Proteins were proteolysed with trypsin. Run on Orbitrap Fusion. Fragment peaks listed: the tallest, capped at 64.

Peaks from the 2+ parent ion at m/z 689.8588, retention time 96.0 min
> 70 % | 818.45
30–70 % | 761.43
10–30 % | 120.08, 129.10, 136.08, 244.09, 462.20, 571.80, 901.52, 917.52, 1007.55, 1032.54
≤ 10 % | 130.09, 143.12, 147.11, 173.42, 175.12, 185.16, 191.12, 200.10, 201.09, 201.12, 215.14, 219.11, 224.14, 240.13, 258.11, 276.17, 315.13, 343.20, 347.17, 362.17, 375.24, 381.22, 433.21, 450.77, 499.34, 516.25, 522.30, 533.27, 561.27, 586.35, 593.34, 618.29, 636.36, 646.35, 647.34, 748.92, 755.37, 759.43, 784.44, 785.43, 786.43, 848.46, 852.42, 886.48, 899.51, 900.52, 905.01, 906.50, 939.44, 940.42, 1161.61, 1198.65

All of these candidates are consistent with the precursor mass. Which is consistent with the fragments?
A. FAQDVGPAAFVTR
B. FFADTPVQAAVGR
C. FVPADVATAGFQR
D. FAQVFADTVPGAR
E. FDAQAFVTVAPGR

A, sequence FAQDVGPAAFVTR.

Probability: 99%
Fragment matches:
  120.08 imm(F)
  175.12 y1
  191.12 a2
  200.10 AQ internal
  201.12 VT internal
  219.11 b2
  240.13 PAA internal
  244.09 QD internal
  276.17 y2
  315.13 AQD internal
  347.17 b3
  375.24 y3
  381.22 y7 2+
  462.20 b4
  522.30 y4
  533.27 a5
  561.27 b5
  571.80 y11-H2O 2+
  593.34 y5
  618.29 b6
  761.43 y7
  818.45 y8
  899.51 y9-H2O
  917.52 y9
  1032.54 y10